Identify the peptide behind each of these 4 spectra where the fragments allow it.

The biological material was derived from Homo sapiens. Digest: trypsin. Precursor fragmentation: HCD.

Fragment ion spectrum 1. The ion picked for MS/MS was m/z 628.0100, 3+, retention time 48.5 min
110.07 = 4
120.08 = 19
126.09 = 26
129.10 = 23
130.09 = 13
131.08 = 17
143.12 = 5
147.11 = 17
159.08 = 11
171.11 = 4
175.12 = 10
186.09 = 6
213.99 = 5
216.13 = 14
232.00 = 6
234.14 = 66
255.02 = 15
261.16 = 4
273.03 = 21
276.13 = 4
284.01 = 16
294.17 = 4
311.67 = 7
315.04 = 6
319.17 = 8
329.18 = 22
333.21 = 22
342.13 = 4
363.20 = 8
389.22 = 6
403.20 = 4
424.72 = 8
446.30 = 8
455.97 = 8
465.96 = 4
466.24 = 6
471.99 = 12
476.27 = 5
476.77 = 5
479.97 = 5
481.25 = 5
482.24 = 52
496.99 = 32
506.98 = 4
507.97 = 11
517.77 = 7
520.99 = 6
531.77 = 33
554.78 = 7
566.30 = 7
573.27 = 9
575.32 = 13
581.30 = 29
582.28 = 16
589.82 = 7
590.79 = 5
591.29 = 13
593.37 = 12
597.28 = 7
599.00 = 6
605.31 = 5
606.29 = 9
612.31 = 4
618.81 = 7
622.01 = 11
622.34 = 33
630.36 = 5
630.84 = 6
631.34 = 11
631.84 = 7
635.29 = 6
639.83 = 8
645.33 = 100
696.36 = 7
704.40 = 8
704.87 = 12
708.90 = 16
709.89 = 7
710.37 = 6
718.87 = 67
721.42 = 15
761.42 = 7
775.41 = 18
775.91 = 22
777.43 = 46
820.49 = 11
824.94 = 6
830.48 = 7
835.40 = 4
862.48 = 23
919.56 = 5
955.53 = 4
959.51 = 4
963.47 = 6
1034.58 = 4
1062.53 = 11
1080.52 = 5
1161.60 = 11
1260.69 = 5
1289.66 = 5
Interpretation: [Acetyl]-SAKHRPEDVVQFLVSK, probability 98%
Modified residues: acetylation on the N-terminus
Peaks accounted for: 147.11 [y1+] | 234.14 [y2+] | 333.21 [y3+] | 446.30 [y4+] | 593.37 [y5+] | 721.42 [y6+] | 820.49 [y7+] | 919.56 [y8+] | 1034.58 [y9+] | 1260.69 [y11+] | 630.84 [y11++] | 708.90 [y12++] | 777.43 [y13++] | 329.18 [b3+] | 466.24 [b4+] | 622.34 [b5+] | 311.67 [b5++] | 424.72 [b7++] | 963.47 [b8+] | 482.24 [b8++] | 1062.53 [b9+] | 531.77 [b9++] | 1161.60 [b10+] | 581.30 [b10++] | 1289.66 [b11+] | 645.33 [b11++] | 718.87 [b12++] | 775.41 [b13++] | 824.94 [b14++] | 129.10 [y1-H2O+] | 130.09 [y1-NH3+] | 216.13 [y2-H2O+] | 704.40 [y6-NH3+] | 622.01 [precursor-H2O+++] | 261.16 [internal FL] | 276.13 [internal QF] | 294.17 [internal HR] | 342.13 [internal PED] | 389.22 [internal QFL] | 110.07 [H immonium] | 120.08 [F immonium] | 775.91 [b13++ isotope]

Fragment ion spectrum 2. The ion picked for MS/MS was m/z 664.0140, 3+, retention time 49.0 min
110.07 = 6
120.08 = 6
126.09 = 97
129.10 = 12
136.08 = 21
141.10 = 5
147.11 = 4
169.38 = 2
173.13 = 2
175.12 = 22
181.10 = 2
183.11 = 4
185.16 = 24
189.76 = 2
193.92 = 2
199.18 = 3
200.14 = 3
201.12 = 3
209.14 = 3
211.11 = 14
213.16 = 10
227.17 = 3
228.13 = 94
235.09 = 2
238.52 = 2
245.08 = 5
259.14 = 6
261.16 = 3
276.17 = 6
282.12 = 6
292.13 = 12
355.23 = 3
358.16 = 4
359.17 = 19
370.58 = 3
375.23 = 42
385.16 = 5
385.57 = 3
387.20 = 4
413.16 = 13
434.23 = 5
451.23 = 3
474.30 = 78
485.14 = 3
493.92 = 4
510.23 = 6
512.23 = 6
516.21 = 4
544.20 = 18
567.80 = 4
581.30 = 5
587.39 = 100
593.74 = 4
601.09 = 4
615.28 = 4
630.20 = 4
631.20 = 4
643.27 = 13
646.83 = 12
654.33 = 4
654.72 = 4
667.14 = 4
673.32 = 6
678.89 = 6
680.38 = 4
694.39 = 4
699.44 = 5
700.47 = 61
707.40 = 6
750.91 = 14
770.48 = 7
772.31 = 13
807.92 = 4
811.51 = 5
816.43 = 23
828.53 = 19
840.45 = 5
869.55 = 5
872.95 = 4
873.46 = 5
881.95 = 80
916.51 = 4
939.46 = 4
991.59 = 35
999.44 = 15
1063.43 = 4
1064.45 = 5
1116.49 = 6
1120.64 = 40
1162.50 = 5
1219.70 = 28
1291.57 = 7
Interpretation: [Acetyl]-GKMMSGHVEYQILVVTR, probability 80%; GK[Acetyl]MMSGHVEYQILVVTR, probability 15%
Peaks accounted for (best match): 175.12 [y1+] | 276.17 [y2+] | 375.23 [y3+] | 474.30 [y4+] | 587.39 [y5+] | 700.47 [y6+] | 828.53 [y7+] | 991.59 [y8+] | 1120.64 [y9+] | 1219.70 [y10+] | 678.89 [y11++] | 707.40 [y12++] | 750.91 [y13++] | 816.43 [y14++] | 881.95 [y15++] | 228.13 [b2+] | 359.17 [b3+] | 999.44 [b9+] | 1162.50 [b10+] | 259.14 [y2-NH3+] | 811.51 [y7-NH3+] | 807.92 [y14-NH3++] | 872.95 [y15-H2O++] | 211.11 [b2-NH3+] | 200.14 [a2+] | 173.13 [internal VT-CO] | 183.11 [internal VT-H2O] | 185.16 [internal LV-CO] | 199.18 [internal IL-CO] | 201.12 [internal VT] | 213.16 [internal LV] | 227.17 [internal IL] | 282.12 [internal SGH] | 292.13 [internal YQ] | 355.23 [internal QIL] | 413.16 [internal MSGH] | 110.07 [H immonium] | 136.08 [Y immonium] | 873.46 [y15-H2O++ isotope]

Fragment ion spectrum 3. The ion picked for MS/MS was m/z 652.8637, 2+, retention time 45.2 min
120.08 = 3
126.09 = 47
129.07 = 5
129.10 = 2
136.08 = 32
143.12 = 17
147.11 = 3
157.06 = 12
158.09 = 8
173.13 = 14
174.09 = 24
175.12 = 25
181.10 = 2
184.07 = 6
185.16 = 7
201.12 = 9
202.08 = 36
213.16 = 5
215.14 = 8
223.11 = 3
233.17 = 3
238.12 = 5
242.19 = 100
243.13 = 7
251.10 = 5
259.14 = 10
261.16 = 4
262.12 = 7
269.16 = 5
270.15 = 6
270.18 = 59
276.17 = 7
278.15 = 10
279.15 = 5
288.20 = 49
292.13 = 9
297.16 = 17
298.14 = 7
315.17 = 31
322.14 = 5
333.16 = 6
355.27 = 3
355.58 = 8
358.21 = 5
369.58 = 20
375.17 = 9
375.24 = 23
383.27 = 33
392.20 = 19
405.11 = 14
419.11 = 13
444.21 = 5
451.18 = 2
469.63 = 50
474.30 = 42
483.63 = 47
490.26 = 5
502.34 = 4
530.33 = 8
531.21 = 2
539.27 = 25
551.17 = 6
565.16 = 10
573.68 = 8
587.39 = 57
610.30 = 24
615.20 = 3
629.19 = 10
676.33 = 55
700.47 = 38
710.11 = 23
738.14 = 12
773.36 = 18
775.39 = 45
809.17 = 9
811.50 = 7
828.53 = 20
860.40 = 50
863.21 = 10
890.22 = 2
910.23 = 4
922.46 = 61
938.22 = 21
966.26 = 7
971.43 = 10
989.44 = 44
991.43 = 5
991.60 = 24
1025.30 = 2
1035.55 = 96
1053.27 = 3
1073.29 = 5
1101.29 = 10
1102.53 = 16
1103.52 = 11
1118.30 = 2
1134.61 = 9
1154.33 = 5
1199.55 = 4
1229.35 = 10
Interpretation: K[Acetyl]VLFVGESDIR, probability 75%; [Acetyl]-KVLFVGESDIR, probability 20%
Peaks accounted for (best match): 175.12 [y1+] | 288.20 [y2+] | 490.26 [y4+] | 676.33 [y6+] | 775.39 [y7+] | 922.46 [y8+] | 1035.55 [y9+] | 1134.61 [y10+] | 270.18 [b2+] | 383.27 [b3+] | 530.33 [b4+] | 158.09 [y1-NH3+] | 143.12 [a1+] | 242.19 [a2+] | 355.27 [a3+] | 502.34 [a4+] | 120.08 [F immonium] | 126.09 [K(ac)-NH3 immonium]

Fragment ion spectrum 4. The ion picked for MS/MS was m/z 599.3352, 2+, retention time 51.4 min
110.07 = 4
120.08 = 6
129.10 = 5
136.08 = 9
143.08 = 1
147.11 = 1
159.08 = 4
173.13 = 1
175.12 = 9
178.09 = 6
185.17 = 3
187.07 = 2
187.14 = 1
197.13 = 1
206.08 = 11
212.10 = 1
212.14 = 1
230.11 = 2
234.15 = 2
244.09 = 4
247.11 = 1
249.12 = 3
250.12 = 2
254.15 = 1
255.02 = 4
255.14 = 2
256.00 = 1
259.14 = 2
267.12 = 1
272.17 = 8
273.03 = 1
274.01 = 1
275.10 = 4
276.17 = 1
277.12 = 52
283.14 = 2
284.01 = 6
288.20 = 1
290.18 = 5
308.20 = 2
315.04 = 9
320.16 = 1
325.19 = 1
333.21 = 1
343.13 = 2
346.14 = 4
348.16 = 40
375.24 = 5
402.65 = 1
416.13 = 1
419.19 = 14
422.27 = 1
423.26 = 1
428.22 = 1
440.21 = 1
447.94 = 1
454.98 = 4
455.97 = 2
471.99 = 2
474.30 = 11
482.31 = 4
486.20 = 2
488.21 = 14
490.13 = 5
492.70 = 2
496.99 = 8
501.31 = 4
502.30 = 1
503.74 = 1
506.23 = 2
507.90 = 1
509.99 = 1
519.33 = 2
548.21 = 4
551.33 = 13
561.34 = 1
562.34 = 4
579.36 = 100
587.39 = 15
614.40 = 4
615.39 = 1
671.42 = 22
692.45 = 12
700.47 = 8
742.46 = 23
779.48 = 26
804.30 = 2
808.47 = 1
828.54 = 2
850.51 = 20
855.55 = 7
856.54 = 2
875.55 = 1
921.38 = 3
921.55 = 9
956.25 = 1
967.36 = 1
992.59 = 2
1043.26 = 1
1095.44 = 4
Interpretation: [Acetyl]-YAAASLPPLPR, probability 99%
Modified residues: acetylation on the N-terminus
Peaks accounted for: 175.12 [y1+] | 272.17 [y2+] | 482.31 [y4+] | 579.36 [y5+] | 290.18 [y5++] | 692.45 [y6+] | 779.48 [y7+] | 850.51 [y8+] | 921.55 [y9+] | 992.59 [y10+] | 206.08 [b1+] | 277.12 [b2+] | 348.16 [b3+] | 419.19 [b4+] | 506.23 [b5+] | 255.14 [y2-NH3+] | 562.34 [y5-NH3+] | 488.21 [b5-H2O+] | 178.09 [a1+] | 249.12 [a2+] | 320.16 [a3+] | 143.08 [internal AA] | 159.08 [internal AS] | 212.10 [internal AAS-H2O] | 230.11 [internal AAS] | 308.20 [internal LPP] | 136.08 [Y immonium]